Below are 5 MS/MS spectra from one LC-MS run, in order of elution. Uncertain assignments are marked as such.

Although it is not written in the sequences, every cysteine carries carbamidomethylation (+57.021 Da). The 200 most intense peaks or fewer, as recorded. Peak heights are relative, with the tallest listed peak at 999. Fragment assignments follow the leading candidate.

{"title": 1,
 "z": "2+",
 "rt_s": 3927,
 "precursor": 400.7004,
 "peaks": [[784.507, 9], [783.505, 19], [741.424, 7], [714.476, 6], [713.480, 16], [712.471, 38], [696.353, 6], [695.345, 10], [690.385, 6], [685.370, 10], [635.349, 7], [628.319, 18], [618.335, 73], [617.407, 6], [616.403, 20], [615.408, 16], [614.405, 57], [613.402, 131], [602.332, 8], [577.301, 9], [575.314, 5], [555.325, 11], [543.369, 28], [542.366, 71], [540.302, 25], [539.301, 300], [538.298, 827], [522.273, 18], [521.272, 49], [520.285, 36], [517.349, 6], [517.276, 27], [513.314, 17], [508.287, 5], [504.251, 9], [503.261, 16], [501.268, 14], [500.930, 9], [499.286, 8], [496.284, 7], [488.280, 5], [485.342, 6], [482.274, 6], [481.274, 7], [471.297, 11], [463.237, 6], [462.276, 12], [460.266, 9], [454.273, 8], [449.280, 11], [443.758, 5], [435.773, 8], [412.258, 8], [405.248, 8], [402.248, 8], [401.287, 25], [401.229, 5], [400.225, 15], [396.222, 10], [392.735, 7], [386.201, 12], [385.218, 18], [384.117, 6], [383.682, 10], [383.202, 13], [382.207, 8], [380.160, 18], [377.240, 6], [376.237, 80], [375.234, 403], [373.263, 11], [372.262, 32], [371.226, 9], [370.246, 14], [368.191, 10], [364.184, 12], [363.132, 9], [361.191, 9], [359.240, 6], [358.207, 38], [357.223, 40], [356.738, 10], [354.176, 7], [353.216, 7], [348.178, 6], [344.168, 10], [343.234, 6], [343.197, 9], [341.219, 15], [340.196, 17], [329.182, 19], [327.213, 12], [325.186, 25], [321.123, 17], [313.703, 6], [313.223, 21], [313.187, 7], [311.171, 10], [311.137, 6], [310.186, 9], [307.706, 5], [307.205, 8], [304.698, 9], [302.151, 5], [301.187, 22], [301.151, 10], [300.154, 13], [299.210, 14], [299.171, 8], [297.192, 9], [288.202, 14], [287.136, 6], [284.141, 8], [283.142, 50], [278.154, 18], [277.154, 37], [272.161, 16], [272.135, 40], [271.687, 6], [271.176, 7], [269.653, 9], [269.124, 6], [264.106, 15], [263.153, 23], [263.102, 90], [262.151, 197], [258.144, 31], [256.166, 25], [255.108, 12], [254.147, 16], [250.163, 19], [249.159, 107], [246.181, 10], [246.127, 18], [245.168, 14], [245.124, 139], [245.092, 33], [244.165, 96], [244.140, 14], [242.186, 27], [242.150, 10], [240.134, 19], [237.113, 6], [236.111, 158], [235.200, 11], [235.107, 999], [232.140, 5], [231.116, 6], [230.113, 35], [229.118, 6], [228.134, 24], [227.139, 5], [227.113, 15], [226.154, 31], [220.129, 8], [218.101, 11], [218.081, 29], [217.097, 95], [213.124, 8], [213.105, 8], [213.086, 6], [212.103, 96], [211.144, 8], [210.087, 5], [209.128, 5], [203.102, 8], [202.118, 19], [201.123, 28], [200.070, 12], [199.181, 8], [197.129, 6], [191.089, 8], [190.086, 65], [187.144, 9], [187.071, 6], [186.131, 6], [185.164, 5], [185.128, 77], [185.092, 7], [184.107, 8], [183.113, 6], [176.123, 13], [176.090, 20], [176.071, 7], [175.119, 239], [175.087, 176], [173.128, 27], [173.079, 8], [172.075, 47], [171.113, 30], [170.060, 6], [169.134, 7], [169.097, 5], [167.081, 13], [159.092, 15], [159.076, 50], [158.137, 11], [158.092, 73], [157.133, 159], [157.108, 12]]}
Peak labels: none
Ranking: unidentified
Seems to contain ions of: AAIASAVAGLKPK [z=3] - 244.165 y2+, 256.166 b3+, 372.262 y3+, 485.342 y4+, 542.366 y5+, 613.402 y6+, 712.471 y7+, 783.505 y8+

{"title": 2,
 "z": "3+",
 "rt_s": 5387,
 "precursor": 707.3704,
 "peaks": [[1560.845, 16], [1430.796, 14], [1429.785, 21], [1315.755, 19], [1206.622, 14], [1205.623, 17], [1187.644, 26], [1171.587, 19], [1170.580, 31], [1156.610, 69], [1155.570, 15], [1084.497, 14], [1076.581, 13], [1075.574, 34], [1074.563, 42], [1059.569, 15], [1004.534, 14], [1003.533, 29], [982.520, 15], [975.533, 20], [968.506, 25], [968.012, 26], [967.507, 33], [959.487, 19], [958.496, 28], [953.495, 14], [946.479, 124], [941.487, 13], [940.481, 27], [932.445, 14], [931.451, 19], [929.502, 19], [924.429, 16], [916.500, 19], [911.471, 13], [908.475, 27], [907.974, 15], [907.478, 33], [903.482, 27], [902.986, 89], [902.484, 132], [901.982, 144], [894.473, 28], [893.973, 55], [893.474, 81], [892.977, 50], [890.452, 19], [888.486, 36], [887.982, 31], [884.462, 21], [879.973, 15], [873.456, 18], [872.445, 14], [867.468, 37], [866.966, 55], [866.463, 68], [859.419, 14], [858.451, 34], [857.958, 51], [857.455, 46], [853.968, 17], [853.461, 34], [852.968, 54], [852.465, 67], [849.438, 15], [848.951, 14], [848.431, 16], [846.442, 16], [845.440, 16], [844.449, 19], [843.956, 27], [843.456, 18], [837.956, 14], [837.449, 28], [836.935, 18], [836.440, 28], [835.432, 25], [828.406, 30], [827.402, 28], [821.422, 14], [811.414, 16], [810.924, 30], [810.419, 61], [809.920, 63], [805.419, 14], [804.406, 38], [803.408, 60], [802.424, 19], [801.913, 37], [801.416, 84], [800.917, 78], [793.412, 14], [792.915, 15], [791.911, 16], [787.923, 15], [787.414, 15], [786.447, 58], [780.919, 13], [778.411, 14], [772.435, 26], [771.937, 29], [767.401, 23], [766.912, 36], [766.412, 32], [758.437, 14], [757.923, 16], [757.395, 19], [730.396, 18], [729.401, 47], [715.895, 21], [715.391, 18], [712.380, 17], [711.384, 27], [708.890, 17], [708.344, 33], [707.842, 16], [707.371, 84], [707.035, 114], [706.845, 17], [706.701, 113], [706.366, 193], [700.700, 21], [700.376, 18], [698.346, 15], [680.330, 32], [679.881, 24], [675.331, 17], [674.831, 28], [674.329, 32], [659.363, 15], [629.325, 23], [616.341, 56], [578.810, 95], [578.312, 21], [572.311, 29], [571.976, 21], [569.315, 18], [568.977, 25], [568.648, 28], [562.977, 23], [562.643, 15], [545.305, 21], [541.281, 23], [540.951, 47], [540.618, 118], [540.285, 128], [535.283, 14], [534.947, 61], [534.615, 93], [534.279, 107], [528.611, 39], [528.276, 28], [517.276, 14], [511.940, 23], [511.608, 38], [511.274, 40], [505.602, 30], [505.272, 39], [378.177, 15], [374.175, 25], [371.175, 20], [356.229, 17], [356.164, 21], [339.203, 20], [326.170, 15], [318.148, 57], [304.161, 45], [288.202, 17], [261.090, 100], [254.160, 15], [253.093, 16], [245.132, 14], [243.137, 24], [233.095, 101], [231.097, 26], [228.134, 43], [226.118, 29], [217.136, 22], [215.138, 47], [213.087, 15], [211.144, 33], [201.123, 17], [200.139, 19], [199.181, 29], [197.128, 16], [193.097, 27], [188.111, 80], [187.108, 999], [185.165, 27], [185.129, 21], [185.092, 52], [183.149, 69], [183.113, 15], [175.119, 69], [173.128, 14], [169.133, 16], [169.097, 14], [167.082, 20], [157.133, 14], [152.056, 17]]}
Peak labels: none
Ranking: unidentified

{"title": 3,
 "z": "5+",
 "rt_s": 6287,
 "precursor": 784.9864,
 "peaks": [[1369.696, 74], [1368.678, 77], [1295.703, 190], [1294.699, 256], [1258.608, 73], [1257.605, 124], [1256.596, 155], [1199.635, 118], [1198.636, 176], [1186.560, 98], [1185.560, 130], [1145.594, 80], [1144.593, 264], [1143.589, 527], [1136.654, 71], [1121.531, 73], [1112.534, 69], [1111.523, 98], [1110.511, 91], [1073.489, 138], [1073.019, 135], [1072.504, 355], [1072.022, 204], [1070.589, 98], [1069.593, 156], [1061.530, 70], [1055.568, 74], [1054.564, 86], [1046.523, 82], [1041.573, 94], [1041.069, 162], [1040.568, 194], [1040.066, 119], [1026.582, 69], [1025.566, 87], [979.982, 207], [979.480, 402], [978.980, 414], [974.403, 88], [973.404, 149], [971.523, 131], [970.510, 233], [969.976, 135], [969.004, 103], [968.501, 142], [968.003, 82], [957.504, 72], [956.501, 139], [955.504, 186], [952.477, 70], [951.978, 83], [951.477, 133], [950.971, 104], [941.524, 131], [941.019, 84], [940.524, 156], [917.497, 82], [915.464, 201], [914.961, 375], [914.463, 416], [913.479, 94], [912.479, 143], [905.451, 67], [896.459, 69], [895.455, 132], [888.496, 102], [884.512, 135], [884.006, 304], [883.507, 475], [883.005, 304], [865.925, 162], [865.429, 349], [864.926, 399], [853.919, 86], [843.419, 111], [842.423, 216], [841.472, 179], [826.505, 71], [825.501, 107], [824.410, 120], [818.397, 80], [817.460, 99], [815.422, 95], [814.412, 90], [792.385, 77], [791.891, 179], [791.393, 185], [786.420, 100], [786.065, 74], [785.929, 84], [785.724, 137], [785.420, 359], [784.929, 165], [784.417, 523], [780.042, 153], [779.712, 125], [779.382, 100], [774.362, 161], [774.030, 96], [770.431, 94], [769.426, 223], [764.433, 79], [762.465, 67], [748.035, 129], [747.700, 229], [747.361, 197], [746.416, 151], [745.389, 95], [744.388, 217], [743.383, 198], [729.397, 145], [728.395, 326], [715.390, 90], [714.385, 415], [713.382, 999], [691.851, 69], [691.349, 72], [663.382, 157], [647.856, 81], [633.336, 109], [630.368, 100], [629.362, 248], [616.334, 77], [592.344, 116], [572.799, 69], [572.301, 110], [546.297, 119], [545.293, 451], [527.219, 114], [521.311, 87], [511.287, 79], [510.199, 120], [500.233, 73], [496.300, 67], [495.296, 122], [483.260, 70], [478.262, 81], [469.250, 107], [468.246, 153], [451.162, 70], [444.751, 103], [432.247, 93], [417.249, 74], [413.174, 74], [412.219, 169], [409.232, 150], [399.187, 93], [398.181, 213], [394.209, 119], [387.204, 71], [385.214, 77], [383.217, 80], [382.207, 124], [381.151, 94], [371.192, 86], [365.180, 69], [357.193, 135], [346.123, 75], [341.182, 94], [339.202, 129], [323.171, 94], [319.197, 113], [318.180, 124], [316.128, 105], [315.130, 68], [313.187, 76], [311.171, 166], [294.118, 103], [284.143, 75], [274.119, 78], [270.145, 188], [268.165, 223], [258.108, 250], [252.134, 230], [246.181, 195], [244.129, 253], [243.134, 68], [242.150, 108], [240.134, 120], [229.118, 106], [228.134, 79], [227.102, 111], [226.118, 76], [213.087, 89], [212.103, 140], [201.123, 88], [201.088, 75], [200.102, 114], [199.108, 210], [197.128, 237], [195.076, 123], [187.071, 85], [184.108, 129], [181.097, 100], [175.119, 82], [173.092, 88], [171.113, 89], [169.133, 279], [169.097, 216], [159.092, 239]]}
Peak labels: none
Ranking: no reliable match

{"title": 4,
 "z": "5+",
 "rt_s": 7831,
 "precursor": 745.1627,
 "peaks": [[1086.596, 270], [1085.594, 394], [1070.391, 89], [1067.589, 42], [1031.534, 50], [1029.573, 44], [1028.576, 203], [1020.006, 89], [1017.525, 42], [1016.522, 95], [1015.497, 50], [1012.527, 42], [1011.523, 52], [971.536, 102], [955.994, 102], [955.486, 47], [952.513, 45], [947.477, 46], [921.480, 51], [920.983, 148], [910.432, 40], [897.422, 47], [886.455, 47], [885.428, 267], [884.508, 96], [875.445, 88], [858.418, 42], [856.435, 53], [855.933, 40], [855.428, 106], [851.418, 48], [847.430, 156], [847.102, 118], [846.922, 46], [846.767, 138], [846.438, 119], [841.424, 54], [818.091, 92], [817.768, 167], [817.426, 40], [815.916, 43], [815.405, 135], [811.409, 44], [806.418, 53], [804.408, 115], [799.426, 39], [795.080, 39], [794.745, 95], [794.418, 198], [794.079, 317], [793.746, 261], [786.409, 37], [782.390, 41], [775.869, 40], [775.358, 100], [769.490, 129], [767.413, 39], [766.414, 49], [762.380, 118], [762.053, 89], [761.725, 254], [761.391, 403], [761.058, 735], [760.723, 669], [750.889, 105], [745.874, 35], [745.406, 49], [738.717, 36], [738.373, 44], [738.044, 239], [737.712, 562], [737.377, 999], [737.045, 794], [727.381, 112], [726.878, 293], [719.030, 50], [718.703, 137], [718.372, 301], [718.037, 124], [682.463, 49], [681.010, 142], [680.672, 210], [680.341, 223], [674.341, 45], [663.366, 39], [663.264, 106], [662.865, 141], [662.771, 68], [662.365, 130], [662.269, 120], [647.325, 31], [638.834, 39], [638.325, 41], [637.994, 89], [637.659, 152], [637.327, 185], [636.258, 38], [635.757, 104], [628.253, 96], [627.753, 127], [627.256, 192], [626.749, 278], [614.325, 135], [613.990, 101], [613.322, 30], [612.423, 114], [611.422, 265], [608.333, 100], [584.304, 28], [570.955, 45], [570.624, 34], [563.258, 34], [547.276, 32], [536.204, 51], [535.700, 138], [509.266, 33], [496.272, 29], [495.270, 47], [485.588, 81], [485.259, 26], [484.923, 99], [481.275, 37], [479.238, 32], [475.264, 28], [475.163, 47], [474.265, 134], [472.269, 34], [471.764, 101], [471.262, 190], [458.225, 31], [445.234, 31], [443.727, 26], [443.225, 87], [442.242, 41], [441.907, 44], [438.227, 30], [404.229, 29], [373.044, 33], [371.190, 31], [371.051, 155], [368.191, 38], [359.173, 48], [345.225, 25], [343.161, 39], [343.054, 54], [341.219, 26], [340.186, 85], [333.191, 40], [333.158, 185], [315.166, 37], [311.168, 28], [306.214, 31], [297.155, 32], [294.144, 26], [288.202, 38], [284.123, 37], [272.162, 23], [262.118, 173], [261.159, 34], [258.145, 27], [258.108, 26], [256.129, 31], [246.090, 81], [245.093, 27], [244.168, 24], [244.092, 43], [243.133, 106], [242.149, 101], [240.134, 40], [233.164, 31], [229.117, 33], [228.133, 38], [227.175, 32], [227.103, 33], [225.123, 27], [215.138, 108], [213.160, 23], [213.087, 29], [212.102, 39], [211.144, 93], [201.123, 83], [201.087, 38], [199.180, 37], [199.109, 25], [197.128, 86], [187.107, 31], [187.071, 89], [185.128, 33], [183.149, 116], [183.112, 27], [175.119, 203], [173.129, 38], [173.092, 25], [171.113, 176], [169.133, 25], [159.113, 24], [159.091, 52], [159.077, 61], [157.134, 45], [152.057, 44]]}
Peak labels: none
Ranking: unidentified

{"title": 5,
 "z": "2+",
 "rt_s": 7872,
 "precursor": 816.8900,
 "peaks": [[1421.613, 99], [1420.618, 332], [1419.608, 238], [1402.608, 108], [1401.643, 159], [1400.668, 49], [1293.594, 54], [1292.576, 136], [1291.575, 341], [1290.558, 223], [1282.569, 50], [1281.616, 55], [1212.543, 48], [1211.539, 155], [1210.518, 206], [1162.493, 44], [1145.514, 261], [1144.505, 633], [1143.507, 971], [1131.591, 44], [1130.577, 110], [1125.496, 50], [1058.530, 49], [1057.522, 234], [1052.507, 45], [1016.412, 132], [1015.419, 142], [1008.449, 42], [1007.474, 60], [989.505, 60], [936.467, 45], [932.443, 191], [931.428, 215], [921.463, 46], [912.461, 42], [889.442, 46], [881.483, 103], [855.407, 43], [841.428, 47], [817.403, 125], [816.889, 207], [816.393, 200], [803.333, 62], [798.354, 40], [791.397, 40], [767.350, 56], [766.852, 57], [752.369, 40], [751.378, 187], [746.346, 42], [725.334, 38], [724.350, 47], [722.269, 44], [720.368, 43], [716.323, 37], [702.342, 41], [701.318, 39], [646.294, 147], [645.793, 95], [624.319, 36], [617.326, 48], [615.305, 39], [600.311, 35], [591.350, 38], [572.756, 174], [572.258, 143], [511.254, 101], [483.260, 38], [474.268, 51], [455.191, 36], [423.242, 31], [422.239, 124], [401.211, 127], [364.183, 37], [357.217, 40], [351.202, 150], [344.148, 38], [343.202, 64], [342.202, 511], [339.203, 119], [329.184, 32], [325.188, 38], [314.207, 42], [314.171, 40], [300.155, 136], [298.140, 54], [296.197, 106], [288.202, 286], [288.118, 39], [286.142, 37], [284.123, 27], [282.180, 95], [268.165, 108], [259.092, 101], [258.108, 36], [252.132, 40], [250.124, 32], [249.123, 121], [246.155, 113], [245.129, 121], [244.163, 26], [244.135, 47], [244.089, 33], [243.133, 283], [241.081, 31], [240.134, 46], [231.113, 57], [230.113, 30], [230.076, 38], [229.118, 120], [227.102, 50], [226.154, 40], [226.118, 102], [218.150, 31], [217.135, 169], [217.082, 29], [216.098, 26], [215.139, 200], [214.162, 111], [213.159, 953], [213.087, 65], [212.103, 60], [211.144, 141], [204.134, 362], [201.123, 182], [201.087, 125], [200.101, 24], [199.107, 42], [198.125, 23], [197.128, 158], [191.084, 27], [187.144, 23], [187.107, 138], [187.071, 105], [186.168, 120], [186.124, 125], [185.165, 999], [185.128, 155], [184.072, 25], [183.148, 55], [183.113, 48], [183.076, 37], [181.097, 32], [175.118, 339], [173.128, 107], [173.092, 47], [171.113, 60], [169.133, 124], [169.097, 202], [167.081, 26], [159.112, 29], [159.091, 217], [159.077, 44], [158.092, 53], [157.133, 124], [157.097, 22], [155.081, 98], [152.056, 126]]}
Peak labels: none
Ranking: not identified

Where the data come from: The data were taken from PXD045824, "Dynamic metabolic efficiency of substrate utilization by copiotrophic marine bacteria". Species in the dataset: Alteromonas macleodii and Ruegeria pomeroyi DSS-3. Proteolysis was carried out with trypsin. MS used: Orbitrap Fusion.